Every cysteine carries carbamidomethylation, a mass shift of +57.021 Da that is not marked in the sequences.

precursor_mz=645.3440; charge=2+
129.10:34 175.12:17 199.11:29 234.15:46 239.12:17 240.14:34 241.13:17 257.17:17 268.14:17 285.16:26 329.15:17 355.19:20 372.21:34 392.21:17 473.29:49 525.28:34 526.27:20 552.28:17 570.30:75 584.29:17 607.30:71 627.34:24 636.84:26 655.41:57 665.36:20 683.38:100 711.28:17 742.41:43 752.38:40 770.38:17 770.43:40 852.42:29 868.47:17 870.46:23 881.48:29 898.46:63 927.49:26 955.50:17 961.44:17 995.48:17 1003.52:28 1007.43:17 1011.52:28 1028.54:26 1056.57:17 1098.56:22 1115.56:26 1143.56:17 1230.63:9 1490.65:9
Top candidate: RQSPTISQGTSK
Estimated confidence: high, 99%
Not ruled out: n/a
PTMs: none; Monoisotopic mass: 1288.6735 Da; Precursor mass error: -0.1 ppm; Explained intensity: 47%; Backbone bonds with an ion: 9 of 11; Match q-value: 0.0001; Source protein: Semen coagulum protein (SVP200, A0A7M1IL81); Species: Oryctolagus cuniculus; Precursor neutral mass: 1288.673 Da; Residues the ladder does not order: R1-Q2, P4-T5
Peak annotations: internal PT 199.11, y2 234.15, a2 257.17, b2-NH3 268.14, b2 285.16, b3 372.21, y4 392.21, b5-H2O 552.28, b5 570.30, y6 607.30, parent-NH3++ 636.84, b6-H2O 665.36, b6 683.38, b7 770.43, b8 898.46, a9 927.49, b9 955.50, y11-H2O 1115.56, b11 1143.56

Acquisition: Biological source: Oryctolagus cuniculus. Experimental condition: strain: paternal line R; material: seminal plasma; extract: 1D SDS-PAGE gel slices, in-gel trypsin digest. Peptides were generated by digestion with trypsin. Source instrument: TripleTOF 5600.